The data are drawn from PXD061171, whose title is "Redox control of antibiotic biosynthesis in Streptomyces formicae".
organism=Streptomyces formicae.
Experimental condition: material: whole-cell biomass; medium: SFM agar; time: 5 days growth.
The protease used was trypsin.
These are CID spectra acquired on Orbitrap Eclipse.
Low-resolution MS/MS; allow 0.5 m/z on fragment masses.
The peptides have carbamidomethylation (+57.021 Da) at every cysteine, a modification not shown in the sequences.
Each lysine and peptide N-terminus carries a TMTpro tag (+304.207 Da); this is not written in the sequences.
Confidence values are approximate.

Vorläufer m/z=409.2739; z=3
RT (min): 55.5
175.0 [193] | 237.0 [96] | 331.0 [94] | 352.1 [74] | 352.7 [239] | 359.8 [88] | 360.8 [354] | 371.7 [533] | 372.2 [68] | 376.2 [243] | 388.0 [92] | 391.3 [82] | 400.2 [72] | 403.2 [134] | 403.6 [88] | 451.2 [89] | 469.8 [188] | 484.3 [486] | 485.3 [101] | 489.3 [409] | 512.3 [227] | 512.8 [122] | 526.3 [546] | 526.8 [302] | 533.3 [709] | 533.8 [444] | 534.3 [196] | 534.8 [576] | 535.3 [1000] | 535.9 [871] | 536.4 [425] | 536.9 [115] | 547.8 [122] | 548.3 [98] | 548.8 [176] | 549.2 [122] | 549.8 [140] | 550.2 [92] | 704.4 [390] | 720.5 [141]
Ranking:
1. ALPRPVLR (prob. 99%)
Formula: C50[13C]7H101N15[15N]2O12 | Share of listed intensity explained: 26% | Backbone bonds with an ion: 5 of 7 | Protein: NACHT domain-containing protein (KY5_5714c, A0A291QGJ9) | Neutral mass: 1224.800 Da
Fragment assignments:
- y1, 175.0
- b4++, 371.7
- b1, 376.2
- parent-H2O+++, 403.6
- b6++, 469.8
- y4, 484.3
- y4 isotope, 485.3
- b2, 489.3
- b7++, 526.3